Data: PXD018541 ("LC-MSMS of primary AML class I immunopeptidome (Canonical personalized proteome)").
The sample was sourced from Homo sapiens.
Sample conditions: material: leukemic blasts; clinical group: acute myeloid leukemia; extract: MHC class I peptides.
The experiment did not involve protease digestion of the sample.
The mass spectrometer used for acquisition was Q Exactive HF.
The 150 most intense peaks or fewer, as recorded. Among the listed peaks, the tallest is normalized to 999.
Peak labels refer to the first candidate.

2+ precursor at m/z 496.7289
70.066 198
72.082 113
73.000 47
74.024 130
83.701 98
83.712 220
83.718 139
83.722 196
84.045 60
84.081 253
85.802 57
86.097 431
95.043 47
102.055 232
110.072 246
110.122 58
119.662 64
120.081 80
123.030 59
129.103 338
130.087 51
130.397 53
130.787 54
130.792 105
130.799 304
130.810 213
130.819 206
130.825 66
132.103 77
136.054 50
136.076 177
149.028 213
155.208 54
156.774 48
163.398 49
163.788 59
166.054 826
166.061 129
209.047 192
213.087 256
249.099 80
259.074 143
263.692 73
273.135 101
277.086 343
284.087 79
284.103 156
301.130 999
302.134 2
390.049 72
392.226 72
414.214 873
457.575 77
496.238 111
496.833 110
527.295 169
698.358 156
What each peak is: 301.13: b2; 414.21: b3; 166.05: y1; 86.10: L/I immonium; 277.09: y2-H2O; 110.07: H immonium; 102.06: E immonium; 136.08: Y immonium; 527.30: b4; 698.36: b6; 273.14: a2; 84.05: E-H2O immonium; 302.13: b2 M+1
Sequence: YHILGNEM(+15.99)
Probability: 0.99
Close rivals: nothing close
Elemental formula: C43H65N11O14S
Monoisotopic mass: 991.4433 Da
Precursor error: -0.1 ppm
Explained intensity: 47%
Backbone bonds with an ion: 5 of 7
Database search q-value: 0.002
From protein: Kelch-like protein 24 (KLHL24, Q6TFL4)
Species: Homo sapiens
Precursor neutral mass: 991.443 Da
Residues whose order the peaks leave open: Y1-H2, G5-N6